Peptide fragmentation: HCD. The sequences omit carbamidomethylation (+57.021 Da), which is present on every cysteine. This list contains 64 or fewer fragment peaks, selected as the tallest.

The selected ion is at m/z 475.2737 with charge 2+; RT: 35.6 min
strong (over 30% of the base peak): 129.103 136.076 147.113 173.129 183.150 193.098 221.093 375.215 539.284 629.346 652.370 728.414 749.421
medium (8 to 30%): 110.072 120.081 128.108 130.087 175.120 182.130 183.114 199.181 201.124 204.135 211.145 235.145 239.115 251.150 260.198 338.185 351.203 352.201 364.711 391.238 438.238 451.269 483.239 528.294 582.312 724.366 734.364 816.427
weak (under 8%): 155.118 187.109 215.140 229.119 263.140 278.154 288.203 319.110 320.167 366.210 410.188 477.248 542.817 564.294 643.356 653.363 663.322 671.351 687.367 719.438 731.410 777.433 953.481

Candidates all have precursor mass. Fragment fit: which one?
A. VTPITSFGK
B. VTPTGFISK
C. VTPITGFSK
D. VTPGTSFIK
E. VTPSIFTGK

Choose A, VTPITSFGK.

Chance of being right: 99%
Fragment ions:
120.081,Imm-F
129.103,y1-H2O
130.087,y1-NH3
147.113,y1
173.129,a2
183.114,b2-H2O
187.109,y2-NH3
201.124,b2
204.135,y2
351.203,y3
366.210,y7-H2O^2
375.215,y7^2
438.238,y4
539.284,y5
652.370,y6
731.410,y7-H2O
749.421,y7